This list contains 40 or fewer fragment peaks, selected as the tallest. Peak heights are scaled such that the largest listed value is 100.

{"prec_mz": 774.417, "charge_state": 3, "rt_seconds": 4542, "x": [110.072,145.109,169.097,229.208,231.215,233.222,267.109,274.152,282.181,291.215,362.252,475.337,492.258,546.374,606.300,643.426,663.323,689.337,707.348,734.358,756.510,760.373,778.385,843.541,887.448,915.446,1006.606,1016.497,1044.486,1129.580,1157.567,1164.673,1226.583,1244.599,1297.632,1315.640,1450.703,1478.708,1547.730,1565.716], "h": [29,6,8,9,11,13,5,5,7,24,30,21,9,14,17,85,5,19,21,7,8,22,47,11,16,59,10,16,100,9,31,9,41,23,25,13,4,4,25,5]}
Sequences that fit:
1. (itraq4)-EAFNTAHEISAYSLPALAK(itraq4) - 0.99
Modified residues: an iTRAQ 4-plex tag on the N-terminus and an iTRAQ 4-plex tag on K19
Calculated mass: 2320.2307 Da
Cleavages seen: 17 of 18
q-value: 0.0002
Source protein: Enoyl-[acyl-carrier-protein] reductase [NADH] (fabI, A0A1D3INF0)
Protein's organism: Neisseria gonorrhoeae
Interpreted peaks: 291.215 (y1), 362.252 (y2), 475.337 (y3), 546.374 (y4), 643.426 (y5), 756.510 (y6), 843.541 (y7), 1006.606 (y8), 1164.673 (y10), 274.152 (b1), 492.258 (b3), 606.300 (b4), 707.348 (b5), 778.385 (b6), 915.446 (b7), 1044.486 (b8), 1157.567 (b9), 1244.599 (b10), 1315.640 (b11), 1478.708 (b12), 689.337 (b5-H2O), 760.373 (b6-H2O), 1226.583 (b10-H2O), 1297.632 (b11-H2O), 1547.730 (b13-H2O), 887.448 (a7), 1016.497 (a8), 1129.580 (a9), 1450.703 (a12), 169.097 (internal PA), 267.109 (internal HE), 282.181 (internal LPA), 110.072 (H immonium), 145.109 (whole tag)

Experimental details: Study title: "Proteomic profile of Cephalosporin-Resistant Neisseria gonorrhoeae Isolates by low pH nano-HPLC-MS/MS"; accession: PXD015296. The sample is from Neisseria gonorrhoeae. Sample details: material: cells; medium: GC agar; time: 20 h growth; extract: whole-cell lysate, tryptic peptides; itraq channels: reference strain ATCC 49226 (114) and three cephalosporin-resistant clinical isolates (115, 116, 117). The enzyme used for digestion was trypsin. The experiment used Q Exactive as its mass spectrometer.